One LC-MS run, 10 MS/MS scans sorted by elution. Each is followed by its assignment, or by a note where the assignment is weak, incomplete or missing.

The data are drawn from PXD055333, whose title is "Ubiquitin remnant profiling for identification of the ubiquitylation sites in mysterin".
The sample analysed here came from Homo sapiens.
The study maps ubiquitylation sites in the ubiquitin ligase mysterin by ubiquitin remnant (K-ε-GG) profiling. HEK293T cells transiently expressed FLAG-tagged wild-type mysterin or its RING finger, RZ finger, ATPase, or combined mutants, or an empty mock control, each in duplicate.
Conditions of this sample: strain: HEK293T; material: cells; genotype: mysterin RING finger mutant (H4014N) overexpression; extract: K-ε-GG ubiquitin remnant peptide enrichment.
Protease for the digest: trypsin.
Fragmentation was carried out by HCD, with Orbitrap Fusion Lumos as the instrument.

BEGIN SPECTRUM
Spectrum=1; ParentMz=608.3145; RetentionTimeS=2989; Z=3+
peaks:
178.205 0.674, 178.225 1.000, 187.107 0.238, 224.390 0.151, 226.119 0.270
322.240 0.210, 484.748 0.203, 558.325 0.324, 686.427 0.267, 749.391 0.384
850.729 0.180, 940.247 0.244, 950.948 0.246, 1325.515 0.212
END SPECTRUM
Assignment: [Gln->pyro-Glu]-QITPQQQEK[GG]SPVNTK [weak]
Fragment annotation: 558.325 y5 | 749.391 y12 2+

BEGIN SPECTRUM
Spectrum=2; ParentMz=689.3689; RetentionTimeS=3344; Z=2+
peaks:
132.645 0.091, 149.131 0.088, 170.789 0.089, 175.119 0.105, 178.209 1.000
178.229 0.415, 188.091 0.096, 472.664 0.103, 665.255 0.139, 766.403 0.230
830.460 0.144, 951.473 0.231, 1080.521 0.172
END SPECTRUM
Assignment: ALIEGQFMAK[GG]R [strong]
Fragment annotation: 175.119 y1 | 766.403 y5 | 951.473 y7 | 1080.521 y8

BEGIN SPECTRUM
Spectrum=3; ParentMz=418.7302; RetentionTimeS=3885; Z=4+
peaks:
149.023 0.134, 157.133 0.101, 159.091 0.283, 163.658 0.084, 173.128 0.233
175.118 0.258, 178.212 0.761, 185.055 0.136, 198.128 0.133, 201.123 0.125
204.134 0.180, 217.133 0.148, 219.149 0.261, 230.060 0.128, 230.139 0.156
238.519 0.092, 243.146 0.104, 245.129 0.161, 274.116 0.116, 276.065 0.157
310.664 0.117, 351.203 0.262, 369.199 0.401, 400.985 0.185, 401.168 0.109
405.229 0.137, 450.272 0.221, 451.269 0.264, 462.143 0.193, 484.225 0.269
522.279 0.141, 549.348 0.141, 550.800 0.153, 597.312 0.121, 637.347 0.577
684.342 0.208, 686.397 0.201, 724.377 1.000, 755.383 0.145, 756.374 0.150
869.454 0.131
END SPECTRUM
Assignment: VFAK[GG]PFLASLDGHR [strong]
Fragment annotation: 175.118 y1 | 219.149 a2 | 369.199 y3 | 484.225 y4 | 597.312 y5 | 684.342 y6 | 755.383 y7

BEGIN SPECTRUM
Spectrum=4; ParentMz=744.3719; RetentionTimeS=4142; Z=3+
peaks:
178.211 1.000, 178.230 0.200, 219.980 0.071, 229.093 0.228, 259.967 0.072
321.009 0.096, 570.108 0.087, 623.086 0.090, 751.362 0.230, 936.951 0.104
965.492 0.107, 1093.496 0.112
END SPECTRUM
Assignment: NNIQAK[GG]QNLENVFDDVQK [weak]
Fragment annotation: 229.093 b2 | 751.362 y6 | 936.951 y15-NH3 2+ | 1093.496 y9

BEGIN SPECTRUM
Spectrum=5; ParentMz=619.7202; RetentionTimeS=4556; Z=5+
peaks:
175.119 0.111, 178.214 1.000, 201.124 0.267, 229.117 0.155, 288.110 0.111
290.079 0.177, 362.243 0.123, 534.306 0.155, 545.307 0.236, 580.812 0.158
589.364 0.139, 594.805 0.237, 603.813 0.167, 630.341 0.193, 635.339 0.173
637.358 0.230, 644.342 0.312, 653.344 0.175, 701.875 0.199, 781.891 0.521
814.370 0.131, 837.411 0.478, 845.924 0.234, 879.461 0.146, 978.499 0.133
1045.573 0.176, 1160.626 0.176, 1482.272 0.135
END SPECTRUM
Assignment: EVVK[GG]HPSVESVVQC[Carbamidomethyl]EIDEDVIQVSKK [strong]
Fragment annotation: 201.124 a2 | 229.117 b2 | 290.079 internal C[Carbamidomethyl]E | 362.243 y3 | 580.812 y10 2+ | 589.364 y5 | 594.805 b10-H2O 2+ | 603.813 b10 2+ | 637.358 y11 2+ | 644.342 b11-H2O 2+ | 653.344 b11 2+ | 701.875 y12 2+ | 781.891 y13 2+ | 837.411 y14-NH3 2+ | 845.924 y14 2+ | 1045.573 y9 | 1160.626 y10

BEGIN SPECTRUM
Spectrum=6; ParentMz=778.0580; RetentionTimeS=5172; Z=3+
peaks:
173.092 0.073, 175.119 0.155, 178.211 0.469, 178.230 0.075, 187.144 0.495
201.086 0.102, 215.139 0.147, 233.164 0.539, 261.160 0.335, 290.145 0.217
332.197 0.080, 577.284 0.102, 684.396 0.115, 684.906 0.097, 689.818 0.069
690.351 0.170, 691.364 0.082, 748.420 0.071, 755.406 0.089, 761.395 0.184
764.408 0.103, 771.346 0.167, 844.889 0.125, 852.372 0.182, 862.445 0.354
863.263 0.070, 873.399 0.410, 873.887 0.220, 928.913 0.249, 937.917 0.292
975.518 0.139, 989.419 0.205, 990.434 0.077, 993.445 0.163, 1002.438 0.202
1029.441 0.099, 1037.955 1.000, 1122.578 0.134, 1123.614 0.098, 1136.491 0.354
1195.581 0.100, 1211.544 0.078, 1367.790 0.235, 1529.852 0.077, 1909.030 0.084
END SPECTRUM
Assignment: AQK[GG]IDPENAEFLTALC[Carbamidomethyl]ELR [strong]
Fragment annotation: 175.119 y1 | 577.284 y4 | 690.351 y5 | 761.395 y6 | 862.445 y7 | 975.518 y8 | 993.445 b8-NH3 | 1122.578 y9

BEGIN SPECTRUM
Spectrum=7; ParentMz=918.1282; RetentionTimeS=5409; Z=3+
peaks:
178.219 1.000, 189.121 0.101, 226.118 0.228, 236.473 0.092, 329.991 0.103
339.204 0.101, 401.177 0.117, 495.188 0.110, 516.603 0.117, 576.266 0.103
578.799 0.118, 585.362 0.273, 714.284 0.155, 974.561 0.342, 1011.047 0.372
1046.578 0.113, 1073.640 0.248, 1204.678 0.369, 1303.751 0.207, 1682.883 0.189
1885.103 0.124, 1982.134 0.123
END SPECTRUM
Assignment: GGTNAEMAPQIDYTVMVFK[GG]PIVEK [strong]
Fragment annotation: 226.118 internal PQ | 339.204 internal PQI | 401.177 b5 | 585.362 y5 | 714.284 b8-H2O | 974.561 y7 | 1011.047 y16 2+ | 1046.578 y17 2+ | 1073.640 y8 | 1204.678 y9 | 1303.751 y10 | 1682.883 y13

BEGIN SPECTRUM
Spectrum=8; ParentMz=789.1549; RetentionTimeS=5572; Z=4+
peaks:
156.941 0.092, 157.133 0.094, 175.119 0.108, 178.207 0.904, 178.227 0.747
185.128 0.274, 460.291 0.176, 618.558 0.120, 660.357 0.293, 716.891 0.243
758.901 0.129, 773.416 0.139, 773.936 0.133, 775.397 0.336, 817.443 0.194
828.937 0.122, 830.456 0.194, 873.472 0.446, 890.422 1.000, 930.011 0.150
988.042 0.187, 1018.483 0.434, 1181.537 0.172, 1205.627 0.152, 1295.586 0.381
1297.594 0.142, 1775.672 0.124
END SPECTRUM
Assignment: LAEPSQMLK[GG]HAVVNLINYQDDAELATR [strong]
Fragment annotation: 157.133 a2 | 175.119 y1 | 185.128 b2 | 460.291 y4 | 660.357 y6 | 775.397 y7 | 873.472 b15 2+ | 890.422 y8 | 930.011 b16 2+ | 1018.483 y9 | 1181.537 y10 | 1295.586 y11

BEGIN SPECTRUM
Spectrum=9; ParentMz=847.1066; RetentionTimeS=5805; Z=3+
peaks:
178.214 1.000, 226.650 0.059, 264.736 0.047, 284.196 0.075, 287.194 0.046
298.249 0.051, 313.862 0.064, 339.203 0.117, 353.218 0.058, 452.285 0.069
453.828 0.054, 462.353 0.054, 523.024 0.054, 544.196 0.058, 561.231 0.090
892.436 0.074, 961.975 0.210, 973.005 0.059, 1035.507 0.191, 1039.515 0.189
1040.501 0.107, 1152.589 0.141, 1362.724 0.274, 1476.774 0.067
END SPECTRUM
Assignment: GLLSVFPADYNPLLFTEK[GG]ESGK [strong]
Fragment annotation: 284.196 b3 | 353.218 b4-H2O | 452.285 b5-H2O | 561.231 internal PADYN | 892.436 y7 | 961.975 y16 2+ | 1035.507 y17 2+ | 1039.515 y8 | 1152.589 y9 | 1362.724 y11 | 1476.774 y12

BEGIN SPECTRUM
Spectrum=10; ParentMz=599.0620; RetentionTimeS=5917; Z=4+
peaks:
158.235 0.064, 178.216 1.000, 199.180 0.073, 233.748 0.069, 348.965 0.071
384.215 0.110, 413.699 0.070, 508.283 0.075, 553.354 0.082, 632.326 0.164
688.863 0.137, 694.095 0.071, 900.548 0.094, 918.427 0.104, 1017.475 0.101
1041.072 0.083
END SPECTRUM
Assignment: K[GG]FDLGQDVIDFTGHALALYR [weak]
Fragment annotation: 632.326 y11 2+ | 688.863 y12 2+ | 918.427 b7